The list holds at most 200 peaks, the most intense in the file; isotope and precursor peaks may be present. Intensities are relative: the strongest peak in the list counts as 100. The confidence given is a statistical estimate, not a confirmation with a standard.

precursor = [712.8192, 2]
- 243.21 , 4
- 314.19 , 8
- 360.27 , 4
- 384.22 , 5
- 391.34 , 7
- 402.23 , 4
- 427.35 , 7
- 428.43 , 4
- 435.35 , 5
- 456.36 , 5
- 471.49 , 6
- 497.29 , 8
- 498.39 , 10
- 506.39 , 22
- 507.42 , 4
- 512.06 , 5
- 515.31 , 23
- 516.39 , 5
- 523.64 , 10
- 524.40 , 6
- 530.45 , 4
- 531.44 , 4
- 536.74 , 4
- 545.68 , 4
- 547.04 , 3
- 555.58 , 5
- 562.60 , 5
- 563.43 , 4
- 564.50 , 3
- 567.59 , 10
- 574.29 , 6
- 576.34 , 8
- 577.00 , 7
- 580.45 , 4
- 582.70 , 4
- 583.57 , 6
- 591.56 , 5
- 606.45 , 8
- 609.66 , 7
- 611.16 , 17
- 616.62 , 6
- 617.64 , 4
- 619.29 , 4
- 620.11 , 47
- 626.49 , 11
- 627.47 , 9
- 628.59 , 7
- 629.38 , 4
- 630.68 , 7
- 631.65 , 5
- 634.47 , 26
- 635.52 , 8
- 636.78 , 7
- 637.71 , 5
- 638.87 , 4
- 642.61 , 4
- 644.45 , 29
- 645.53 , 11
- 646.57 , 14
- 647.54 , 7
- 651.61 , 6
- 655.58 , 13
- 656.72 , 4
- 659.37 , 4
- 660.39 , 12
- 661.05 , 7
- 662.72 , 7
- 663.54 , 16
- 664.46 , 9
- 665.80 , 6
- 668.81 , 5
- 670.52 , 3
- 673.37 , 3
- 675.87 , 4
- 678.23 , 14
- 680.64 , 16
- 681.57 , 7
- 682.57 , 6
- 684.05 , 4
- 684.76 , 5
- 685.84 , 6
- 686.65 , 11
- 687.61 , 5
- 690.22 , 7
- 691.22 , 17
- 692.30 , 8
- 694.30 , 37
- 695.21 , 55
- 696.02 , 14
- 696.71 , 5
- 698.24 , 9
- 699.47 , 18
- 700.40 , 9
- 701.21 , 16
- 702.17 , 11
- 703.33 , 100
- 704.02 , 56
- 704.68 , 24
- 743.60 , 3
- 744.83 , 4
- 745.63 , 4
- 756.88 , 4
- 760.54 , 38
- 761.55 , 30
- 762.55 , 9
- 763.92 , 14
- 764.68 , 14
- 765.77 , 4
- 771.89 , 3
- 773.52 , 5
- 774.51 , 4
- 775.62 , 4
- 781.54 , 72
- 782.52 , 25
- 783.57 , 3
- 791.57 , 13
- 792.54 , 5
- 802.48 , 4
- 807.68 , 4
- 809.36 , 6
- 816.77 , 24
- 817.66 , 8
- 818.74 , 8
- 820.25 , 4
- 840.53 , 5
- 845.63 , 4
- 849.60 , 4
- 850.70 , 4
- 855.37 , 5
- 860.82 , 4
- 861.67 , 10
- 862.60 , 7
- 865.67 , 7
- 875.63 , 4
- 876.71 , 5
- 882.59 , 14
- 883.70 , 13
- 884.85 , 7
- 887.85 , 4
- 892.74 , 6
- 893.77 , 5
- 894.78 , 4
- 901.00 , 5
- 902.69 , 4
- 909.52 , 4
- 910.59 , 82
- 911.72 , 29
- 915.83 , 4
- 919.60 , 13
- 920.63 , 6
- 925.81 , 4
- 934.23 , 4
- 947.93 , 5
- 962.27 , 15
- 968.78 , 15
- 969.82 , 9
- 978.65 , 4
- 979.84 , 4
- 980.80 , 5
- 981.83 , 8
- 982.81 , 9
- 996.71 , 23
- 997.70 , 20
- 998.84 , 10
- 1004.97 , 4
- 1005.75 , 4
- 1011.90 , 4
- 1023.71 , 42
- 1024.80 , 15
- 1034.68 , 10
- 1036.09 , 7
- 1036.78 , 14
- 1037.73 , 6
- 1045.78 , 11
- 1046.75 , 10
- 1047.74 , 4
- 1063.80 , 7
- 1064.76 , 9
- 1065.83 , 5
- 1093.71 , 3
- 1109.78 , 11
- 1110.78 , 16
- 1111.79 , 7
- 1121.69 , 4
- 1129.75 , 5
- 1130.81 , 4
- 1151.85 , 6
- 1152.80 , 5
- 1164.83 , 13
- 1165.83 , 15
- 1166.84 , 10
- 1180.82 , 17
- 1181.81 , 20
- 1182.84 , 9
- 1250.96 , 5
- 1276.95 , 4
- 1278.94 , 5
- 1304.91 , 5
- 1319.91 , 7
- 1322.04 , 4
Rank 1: DASQLEFQDSER
Estimated probability: 99%
Chemical formula: C58H89N17O25; Monoisotopic mass: 1423.6216 Da; Precursor mass error: +1.6 ppm; Share of listed intensity explained: 30%; Bond coverage: 9 of 11; Observed mass: 1423.624 Da; Order not shown by the fragments: S3-Q4, E11-R12
Peak annotations: 391.34: y3+; 498.39: b5-NH3+; 506.39: y4+; 507.42: y4+ M+1; 515.31: b5+; 516.39: b5+ M+1; 620.11: y10++; 626.49: b6-H2O+; 634.47: y5+; 635.52: y5+ M+1; 644.45: b6+; 645.53: b6+ M+1; 655.58: y11++; 703.33: parent-H2O++; 773.52: b7-H2O+; 781.54: y6+; 782.52: y6+ M+1; 791.57: b7+; 792.54: b7+ M+1; 910.59: y7+; 911.72: y7+ M+1; 919.60: b8+; 920.63: b8+ M+1; 1023.71: y8+; 1024.80: y8+ M+1; 1034.68: b9+; 1121.69: b10+

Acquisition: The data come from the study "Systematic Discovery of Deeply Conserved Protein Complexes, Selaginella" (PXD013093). The material is from Selaginella moellendorffii. Recorded for this sample: run type: fraction series; material: green tissue; extract: native protein extract, size exclusion chromatography; fraction: SEC fraction 23. The digestion used trypsin. The mass spectrometer used for acquisition was Orbitrap Fusion Lumos. Fragment m/z values are accurate only to about 0.5.